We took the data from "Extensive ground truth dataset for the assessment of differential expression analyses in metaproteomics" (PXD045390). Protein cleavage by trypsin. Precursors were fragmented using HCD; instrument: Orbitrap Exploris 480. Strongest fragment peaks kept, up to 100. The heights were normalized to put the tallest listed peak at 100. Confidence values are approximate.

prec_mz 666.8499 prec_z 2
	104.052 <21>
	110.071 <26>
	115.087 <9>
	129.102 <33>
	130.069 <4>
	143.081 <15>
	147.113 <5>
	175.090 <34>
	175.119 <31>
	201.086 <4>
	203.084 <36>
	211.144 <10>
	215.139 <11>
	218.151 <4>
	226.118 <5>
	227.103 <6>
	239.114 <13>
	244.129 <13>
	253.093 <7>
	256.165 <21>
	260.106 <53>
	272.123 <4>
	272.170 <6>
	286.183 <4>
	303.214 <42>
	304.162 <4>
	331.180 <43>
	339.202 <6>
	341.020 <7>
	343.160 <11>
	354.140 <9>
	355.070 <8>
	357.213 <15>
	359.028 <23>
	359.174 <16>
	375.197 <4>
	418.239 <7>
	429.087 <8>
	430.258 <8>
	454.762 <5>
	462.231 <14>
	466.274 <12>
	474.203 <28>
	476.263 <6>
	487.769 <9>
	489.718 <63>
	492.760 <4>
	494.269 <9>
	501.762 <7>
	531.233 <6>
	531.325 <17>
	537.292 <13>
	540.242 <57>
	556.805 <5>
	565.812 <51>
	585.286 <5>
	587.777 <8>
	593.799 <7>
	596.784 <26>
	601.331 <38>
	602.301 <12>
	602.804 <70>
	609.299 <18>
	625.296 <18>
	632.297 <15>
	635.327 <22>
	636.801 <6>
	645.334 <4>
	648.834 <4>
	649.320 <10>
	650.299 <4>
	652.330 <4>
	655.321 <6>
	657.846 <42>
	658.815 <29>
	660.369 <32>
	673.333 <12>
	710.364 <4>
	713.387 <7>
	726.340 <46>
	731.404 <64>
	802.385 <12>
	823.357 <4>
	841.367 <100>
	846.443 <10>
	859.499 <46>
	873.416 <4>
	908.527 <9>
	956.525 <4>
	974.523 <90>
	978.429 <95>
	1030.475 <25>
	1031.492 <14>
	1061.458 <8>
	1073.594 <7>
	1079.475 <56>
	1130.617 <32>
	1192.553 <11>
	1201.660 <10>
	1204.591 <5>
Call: MAGVDKAEIDRK
Estimated confidence: very strong
PTMs: none
Precursor mass error: -1.1 ppm
Neutral mass: 1331.685 Da
Order not fixed by the main ion series: none
Fragment matches:
  104.052 imm(M)
  129.102 y1-H2O
  147.113 y1
  175.090 a2
  201.086 int. AE
  203.084 b2
  244.129 int. DK
  260.106 b3
  272.123 int. GVD
  286.183 y2-NH3
  303.214 y2
  331.180 a4
  343.160 int. AGVD
  359.174 b4
  418.239 y3
  430.258 y7²⁺
  474.203 b5
  487.769 y8²⁺
  531.325 y4
  556.805 y10-H2O²⁺
  565.812 y10²⁺
  585.286 b11-NH3²⁺
  593.799 b11²⁺
  601.331 y11²⁺
  602.301 b6
  655.321 b7-H2O
  657.846 precursor-H2O²⁺
  660.369 y5
  673.333 b7
  713.387 y6-H2O
  731.404 y6
  802.385 b8
  859.499 y7
  956.525 y8-H2O
  974.523 y8
  1030.475 b10
  1073.594 y9
  1130.617 y10
  1201.660 y11
Further peaks fit a co-eluting peptide: AALTHDTYSAER [z=2] - b2 143.081, y1 175.119, b3 256.165, y2 304.162, b4 357.213, y3 375.197, y4 462.231, b5 494.269, b6 609.299, y5 625.296, y6 726.340, y7 841.367, y8 978.429, y9 1079.475, y10 1192.553